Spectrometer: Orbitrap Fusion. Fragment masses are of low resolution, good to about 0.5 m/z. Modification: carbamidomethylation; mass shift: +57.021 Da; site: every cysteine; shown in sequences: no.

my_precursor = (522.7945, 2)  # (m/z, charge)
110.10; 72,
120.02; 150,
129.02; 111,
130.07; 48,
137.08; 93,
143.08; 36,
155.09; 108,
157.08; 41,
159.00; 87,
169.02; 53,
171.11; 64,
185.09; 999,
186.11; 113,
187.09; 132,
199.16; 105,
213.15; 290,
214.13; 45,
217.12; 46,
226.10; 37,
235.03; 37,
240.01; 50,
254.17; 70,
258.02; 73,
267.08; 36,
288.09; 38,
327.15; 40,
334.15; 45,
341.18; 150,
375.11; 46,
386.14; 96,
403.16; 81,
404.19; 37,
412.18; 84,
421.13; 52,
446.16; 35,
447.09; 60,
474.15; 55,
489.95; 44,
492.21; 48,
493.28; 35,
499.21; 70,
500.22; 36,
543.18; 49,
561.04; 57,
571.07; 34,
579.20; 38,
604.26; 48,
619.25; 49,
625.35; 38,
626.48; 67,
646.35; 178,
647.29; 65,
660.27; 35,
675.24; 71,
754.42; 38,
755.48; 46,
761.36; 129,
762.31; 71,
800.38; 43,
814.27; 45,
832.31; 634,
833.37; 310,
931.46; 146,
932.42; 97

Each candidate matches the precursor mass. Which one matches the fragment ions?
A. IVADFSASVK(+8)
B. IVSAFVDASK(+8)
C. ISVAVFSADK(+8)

Answer: A

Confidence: 99%
Assignments: 120.02: Imm-F; 137.08: y1-H2O; 155.09: y1; 185.09: a2; 213.15: b2; 254.17: y2; 341.18: y3; 412.18: y4; 499.21: y5; 646.35: y6; 647.29: y6 iso1; 761.36: y7; 762.31: y7 iso1; 832.31: y8; 833.37: y8 iso1; 931.46: y9; 932.42: y9 iso1